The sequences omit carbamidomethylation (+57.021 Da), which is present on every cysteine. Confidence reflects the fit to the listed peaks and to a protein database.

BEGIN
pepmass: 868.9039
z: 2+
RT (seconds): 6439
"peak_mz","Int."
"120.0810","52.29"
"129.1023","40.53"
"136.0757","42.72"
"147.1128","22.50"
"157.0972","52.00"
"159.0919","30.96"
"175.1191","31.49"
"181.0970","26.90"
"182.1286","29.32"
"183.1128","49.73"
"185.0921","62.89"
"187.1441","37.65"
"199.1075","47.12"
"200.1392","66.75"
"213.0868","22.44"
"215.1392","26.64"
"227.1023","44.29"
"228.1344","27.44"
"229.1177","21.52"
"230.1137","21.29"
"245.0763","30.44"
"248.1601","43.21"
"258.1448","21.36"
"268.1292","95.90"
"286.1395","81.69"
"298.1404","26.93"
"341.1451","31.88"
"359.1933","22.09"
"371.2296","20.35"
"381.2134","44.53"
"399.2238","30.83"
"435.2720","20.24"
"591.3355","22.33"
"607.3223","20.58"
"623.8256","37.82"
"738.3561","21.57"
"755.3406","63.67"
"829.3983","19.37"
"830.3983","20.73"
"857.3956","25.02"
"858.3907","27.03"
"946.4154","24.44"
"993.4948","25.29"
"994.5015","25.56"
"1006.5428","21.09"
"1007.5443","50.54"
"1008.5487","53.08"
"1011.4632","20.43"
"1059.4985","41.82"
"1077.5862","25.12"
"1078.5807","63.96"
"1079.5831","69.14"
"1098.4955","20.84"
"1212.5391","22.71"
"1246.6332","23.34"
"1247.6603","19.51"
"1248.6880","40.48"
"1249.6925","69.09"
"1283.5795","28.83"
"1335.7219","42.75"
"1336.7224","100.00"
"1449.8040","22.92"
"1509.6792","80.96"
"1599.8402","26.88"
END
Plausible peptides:
1) QVPEANSSWMGDFIR [0.98]
Modified residues: none | Chemical formula: C76H113N21O24S | Monoisotopic mass: 1735.7988 Da | Bonds covered: 9 of 14 | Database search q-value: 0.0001 | From protein: Acetyltransferase component of pyruvate dehydrogenase complex (NEMVEDRAFT_v1g227398, A7SQK2) | Position in protein: 258-272 | Taxon: Nematostella vectensis | Measured neutral mass: 1735.793 Da
Assignments:
  120.0810 imm(F)
  159.0919 imm(W)
  175.1191 y1
  200.1392 a2
  228.1344 b2
  298.1404 internal PEA
  435.2720 y3
  607.3223 y5
  738.3561 y6
  755.3406 y13²⁺
  1011.4632 y8
  1098.4955 y9
  1212.5391 y10
  1283.5795 y11
  1509.6792 y13

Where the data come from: Sample organism: Nematostella vectensis. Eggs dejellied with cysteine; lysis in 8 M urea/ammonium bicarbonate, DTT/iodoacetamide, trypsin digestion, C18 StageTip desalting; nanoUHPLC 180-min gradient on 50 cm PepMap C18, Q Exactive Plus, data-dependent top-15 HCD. Digestion protease: trypsin. Precursors were fragmented using HCD.